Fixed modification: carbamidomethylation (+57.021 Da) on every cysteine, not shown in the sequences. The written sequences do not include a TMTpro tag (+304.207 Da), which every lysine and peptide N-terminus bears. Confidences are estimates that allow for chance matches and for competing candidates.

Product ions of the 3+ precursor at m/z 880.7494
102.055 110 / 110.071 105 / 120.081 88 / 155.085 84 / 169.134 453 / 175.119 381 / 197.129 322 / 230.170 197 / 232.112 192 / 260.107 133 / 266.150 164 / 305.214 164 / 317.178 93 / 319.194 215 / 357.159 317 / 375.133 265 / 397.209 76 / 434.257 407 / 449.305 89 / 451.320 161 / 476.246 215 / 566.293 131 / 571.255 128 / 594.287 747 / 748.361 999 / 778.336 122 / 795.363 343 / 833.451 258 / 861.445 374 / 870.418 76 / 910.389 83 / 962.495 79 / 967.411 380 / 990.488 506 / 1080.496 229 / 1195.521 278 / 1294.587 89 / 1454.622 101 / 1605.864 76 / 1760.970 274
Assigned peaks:
| m/z | ion |
|---|---|
| 102.055 | Imm-E |
| 169.134 | PV-28 internal |
| 175.119 | y1 |
| 197.129 | PV internal |
| 232.112 | VC-28 internal |
| 260.107 | VC internal |
| 305.214 | intact tag |
| 357.159 | PVC internal |
| 375.133 | CVD internal |
| 397.209 | PGIE internal |
| 434.257 | b1 |
| 476.246 | y4 |
| 566.293 | a2 |
| 571.255 | PVCVD internal |
| 594.287 | b2 |
| 748.361 | b4 |
| 778.336 | y6-17 |
| 795.363 | y6 |
| 833.451 | a5 |
| 861.445 | b5 |
| 910.389 | y7 |
| 962.495 | a6 |
| 967.411 | y8 |
| 990.488 | b6 |
| 1080.496 | y9 |
| 1195.521 | y10 |
| 1294.587 | y11 |
| 1454.622 | y12 |
Plausible peptides:
#1 ECPGIEPVCVDLGDW(+3.99)EATER, fairly confident, 90%
Chemical formula: C105[13C]7H175N27[15N]2O40S2; Calculated mass: 2639.2168 Da; Precursor error: +3.6 ppm; Share of listed intensity explained: 83%; Bond coverage: 14 of 19; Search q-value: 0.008; Source protein: L-xylulose reductase (DCXR, Q7Z4W1); Neutral mass: 2639.226 Da; Residues the ladder does not order: P3-G4, P7-V8, W15-E16, A17-E19

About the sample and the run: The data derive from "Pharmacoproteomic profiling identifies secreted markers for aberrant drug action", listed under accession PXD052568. The specimen is from Homo sapiens. Digestion: trypsin.